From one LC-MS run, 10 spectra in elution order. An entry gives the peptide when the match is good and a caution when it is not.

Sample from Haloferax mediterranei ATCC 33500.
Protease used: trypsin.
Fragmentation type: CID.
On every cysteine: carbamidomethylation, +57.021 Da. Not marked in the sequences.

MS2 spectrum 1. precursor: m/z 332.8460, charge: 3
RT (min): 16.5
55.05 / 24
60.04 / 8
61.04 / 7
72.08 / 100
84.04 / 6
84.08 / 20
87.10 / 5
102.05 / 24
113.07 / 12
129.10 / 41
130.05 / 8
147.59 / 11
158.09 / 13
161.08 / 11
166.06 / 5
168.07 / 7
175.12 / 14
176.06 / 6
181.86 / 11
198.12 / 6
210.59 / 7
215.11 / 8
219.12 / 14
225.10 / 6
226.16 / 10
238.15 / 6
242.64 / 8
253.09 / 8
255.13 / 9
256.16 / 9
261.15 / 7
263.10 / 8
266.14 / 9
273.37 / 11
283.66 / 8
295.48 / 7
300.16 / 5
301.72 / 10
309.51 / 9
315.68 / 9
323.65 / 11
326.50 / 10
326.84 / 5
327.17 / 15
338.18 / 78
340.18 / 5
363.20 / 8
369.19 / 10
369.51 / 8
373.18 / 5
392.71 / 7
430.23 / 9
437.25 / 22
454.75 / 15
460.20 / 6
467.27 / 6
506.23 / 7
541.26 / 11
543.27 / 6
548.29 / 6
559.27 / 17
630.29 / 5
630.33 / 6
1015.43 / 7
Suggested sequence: SKVDEVYR with an M+1 precursor
Probability: 0.99
Ions assigned:
- 72.08: imm V
- 158.09: y1-NH3+
- 161.08: y2-NH3++
- 175.12: y1+
- 198.12: b2-H2O+
- 326.84: parent-NH3+++
- 338.18: y2+
- 430.23: b4+
- 437.25: y3+
- 454.75: y7++
- 541.26: b5-H2O+
- 548.29: y4-H2O+
- 559.27: b5+

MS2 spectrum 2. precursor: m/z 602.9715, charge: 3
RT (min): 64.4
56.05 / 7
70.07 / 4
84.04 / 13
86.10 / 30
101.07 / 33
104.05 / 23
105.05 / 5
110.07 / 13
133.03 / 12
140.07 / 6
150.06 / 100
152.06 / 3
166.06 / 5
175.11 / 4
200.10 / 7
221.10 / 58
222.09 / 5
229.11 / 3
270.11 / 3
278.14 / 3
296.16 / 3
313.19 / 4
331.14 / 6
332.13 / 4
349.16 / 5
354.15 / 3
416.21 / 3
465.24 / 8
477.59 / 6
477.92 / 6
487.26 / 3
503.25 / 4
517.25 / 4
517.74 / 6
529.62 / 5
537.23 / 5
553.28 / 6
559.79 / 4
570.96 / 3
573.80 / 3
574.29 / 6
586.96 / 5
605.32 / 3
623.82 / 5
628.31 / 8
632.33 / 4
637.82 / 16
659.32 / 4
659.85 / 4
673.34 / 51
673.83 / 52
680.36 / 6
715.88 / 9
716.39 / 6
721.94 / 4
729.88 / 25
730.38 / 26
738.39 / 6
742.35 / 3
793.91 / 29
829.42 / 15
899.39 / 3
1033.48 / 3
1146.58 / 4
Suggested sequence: IDVHYNPGHIQAIQAM
Probability: 0.99
Ions assigned:
- 70.07: imm P
- 84.04: imm Q-NH3
- 86.10: imm L/I
- 101.07: imm Q
- 104.05: imm M
- 110.07: imm H
- 150.06: y1+
- 221.10: y2+
- 229.11: b2+
- 313.19: internal IQA
- 332.13: y3-NH3+
- 349.16: y3+
- 465.24: b4+
- 517.25: b9++
- 573.80: b10++
- 628.31: b5+
- 637.82: b11++
- 673.34: b12++
- 729.88: b13++
- 730.38: b13++ M+1
- 742.35: b6+
- 793.91: b14++
- 829.42: b15++
- 1033.48: b9+
- 1146.58: b10+

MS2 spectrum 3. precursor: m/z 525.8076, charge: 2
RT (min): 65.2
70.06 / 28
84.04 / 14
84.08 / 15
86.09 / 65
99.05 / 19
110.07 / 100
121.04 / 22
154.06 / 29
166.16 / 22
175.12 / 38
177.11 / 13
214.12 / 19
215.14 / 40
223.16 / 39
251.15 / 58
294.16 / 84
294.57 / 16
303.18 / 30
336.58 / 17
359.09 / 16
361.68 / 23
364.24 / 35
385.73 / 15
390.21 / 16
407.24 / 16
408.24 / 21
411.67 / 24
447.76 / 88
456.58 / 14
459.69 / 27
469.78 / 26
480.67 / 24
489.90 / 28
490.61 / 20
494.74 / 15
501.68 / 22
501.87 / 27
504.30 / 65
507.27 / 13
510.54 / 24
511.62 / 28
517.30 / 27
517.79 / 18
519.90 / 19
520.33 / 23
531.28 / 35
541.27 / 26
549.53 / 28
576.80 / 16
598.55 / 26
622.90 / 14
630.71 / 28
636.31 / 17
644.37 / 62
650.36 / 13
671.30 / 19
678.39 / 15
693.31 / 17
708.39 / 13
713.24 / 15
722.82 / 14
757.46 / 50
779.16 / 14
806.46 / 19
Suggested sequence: (+43.01)-LHILEVQR
Probability: 0.90
Ions assigned:
- 86.09: imm L/I
- 110.07: imm H
- 294.16: b2+
- 303.18: y2+
- 364.24: internal HIL
- 407.24: b3+
- 447.76: y7++
- 517.30: parent-NH3++
- 520.33: b4+
- 531.28: y4+
- 644.37: y5+
- 757.46: y6+

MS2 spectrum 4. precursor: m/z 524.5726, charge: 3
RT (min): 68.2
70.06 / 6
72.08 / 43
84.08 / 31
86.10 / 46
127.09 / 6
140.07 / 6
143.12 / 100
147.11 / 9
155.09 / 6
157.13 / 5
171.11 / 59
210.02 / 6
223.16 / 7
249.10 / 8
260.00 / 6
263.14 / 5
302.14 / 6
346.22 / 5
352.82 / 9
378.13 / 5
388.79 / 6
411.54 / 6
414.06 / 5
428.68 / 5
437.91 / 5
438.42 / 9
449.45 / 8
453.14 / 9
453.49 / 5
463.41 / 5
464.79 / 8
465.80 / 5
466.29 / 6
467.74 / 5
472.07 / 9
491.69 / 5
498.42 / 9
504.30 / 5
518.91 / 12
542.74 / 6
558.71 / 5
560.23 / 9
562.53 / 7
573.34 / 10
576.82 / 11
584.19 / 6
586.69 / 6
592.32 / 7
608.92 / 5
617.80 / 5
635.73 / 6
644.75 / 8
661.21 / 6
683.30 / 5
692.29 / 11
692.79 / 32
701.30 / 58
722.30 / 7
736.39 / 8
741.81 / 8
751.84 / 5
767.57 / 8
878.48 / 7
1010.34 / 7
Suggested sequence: unknown

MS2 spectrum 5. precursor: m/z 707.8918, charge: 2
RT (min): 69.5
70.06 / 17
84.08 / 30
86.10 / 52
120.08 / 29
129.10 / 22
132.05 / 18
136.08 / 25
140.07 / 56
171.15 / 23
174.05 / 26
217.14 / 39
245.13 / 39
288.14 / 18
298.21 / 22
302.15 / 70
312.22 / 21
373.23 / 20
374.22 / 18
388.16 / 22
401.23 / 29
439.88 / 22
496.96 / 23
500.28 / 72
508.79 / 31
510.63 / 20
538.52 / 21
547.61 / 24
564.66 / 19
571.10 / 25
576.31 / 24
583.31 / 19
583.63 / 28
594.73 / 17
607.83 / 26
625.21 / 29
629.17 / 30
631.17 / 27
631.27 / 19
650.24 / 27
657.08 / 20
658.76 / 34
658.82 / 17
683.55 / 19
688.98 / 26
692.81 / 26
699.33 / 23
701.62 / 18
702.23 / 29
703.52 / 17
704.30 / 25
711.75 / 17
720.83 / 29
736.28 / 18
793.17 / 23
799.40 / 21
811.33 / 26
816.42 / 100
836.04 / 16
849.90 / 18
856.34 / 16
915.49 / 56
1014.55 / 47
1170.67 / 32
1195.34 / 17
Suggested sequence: IMGVVVPQIESSR
Probability: 0.70
Ions assigned:
- 70.06: imm P
- 86.10: imm L/I
- 217.14: a2+
- 245.13: b2+
- 288.14: internal MGV
- 302.15: b3+
- 373.23: a4+
- 401.23: b4+
- 500.28: b5+
- 799.40: y7-NH3+
- 816.42: y7+
- 915.49: y8+
- 1014.55: y9+
- 1170.67: y11+

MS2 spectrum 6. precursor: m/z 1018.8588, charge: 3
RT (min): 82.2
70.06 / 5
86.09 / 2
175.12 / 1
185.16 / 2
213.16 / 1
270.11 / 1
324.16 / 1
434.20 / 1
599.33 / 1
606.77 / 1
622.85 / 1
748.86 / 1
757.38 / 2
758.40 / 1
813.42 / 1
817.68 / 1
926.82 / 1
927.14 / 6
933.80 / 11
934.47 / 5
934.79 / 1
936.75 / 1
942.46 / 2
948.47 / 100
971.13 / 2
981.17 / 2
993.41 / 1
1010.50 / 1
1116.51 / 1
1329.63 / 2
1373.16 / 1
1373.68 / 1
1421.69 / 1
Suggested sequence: LVPPGSTTVATM(+15.99)SSPVPGDFK(+43.01)LVDHSLSR
Probability: 0.30
Ions assigned:
- 70.06: imm P
- 86.09: imm L/I
- 175.12: y1+
- 185.16: a2+
- 213.16: b2+
- 599.33: y5+
- 622.85: y10++
- 748.86: y13-NH3++
- 757.38: y13++
- 813.42: y7+
- 1373.16: y26++
- 1421.69: y27++

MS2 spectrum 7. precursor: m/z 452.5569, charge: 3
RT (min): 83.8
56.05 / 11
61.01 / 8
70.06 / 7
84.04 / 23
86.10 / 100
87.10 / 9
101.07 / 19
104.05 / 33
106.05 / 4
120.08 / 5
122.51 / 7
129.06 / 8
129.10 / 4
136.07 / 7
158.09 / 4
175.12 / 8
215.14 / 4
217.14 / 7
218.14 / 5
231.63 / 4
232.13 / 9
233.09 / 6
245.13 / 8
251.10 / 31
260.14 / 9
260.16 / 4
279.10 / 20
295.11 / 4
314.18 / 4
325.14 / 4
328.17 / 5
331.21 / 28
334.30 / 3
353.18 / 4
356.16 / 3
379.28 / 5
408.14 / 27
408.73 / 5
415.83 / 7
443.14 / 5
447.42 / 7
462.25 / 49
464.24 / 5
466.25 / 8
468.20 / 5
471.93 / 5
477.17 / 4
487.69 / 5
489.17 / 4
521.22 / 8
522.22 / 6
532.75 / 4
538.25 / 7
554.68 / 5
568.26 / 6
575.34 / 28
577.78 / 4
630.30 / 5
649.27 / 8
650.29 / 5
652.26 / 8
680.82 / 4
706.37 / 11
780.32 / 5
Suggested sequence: DYEIQMLMGVR with an M+1 precursor
Probability: 0.99
Ions assigned:
- 84.04: imm E-H2O
- 86.10: imm L/I
- 87.10: imm L/I M+1
- 101.07: imm Q
- 104.05: imm M
- 158.09: y1-NH3+
- 175.12: y1+
- 251.10: a2+
- 279.10: b2+
- 331.21: y3+
- 408.14: b3+
- 462.25: y4+
- 521.22: b4+
- 575.34: y5+
- 649.27: b5+
- 706.37: y6+
- 780.32: b6+

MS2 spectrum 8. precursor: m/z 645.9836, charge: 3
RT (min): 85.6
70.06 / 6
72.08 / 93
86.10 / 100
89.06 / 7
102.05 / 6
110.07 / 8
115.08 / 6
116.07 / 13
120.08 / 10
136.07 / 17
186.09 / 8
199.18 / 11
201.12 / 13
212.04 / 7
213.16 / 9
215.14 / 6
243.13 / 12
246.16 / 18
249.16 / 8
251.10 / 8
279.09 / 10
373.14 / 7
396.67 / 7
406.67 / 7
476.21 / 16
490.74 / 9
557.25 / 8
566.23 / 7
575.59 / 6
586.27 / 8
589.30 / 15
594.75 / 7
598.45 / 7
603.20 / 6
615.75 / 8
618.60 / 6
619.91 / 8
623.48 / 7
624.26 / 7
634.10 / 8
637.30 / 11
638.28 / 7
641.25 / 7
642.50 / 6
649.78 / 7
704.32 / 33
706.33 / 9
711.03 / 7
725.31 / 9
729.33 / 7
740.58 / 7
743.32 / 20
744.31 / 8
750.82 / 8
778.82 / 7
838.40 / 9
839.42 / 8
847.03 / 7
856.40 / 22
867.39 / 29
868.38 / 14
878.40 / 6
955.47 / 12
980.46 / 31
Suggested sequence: IEAGADADLVLYDLDDAR with an M+1 precursor
Probability: 0.99
Ions assigned:
- 72.08: imm V
- 86.10: imm L/I
- 136.07: imm Y
- 213.16: internal LV
- 215.14: a2+
- 243.13: b2+
- 246.16: y2+
- 373.14: internal ADAD
- 476.21: y4+
- 490.74: y8++
- 557.25: b6+
- 589.30: y5+
- 704.32: y6+
- 725.31: b8-H2O+
- 743.32: b8+
- 838.40: b9-H2O+
- 856.40: b9+
- 867.39: y7+
- 955.47: b10+
- 980.46: y8+

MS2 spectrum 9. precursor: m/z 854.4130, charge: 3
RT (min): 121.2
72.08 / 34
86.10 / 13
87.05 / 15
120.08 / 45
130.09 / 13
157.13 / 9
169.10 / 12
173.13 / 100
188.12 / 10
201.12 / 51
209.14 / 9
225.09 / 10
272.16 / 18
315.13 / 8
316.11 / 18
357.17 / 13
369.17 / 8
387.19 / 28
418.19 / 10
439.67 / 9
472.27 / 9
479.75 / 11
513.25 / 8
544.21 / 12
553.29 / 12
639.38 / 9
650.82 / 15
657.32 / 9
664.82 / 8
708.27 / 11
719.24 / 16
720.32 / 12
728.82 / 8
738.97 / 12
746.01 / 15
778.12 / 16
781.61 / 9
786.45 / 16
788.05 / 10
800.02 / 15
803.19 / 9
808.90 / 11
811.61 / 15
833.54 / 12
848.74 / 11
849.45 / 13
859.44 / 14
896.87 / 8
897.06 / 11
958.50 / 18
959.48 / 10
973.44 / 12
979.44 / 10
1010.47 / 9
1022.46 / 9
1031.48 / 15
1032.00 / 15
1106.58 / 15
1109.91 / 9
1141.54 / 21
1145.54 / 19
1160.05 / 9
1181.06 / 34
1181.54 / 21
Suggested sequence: SLADIFEHVEGEEFGDFIELHK
Probability: 0.90
Ions assigned:
- 72.08: imm V
- 86.10: imm L/I
- 120.08: imm F
- 173.13: a2+
- 201.12: b2+
- 272.16: b3+
- 316.11: internal EGE
- 369.17: b4-H2O+
- 387.19: b4+
- 479.75: y8++
- 553.29: y9++
- 639.38: y5+
- 728.82: b13++
- 786.45: y6+
- 848.74: parent-NH3+++
- 958.50: y8+
- 1022.46: y17-H2O++
- 1031.48: y17++
- 1141.54: b10+
- 1145.54: y19++
- 1181.06: y20++

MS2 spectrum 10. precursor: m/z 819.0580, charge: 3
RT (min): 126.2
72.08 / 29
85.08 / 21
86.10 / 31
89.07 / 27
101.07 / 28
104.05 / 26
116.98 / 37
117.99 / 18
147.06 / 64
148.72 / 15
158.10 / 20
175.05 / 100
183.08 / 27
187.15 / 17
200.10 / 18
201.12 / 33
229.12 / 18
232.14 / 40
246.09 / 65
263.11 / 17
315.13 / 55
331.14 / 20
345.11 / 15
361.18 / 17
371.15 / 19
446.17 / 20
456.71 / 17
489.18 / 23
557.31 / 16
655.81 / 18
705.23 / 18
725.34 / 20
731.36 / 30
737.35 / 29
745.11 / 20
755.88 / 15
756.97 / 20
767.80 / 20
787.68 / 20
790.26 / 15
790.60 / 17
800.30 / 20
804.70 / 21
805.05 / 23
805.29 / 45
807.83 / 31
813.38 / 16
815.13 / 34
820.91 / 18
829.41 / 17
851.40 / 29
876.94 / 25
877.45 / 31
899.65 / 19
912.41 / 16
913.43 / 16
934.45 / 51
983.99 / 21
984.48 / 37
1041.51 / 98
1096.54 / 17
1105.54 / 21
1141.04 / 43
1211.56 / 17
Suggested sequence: (+43.01)-MAQDVDLESLVDAIHEVADEGR
Probability: 0.90
Ions assigned:
- 72.08: imm V
- 86.10: imm L/I
- 104.05: imm M
- 147.06: a1+
- 175.05: b1+
- 200.10: internal AQ
- 229.12: internal DL
- 232.14: y2+
- 246.09: b2+
- 315.13: internal AQD
- 361.18: y3+
- 456.71: y8++
- 489.18: b4+
- 655.81: y12++
- 755.88: y14++
- 813.38: parent-NH3+++
- 876.94: y16++
- 877.45: y16++ M+1
- 912.41: y8+
- 934.45: y17++
- 983.99: y18++
- 1041.51: y19++
- 1096.54: y10+
- 1105.54: y20++
- 1141.04: y21++
- 1211.56: y11+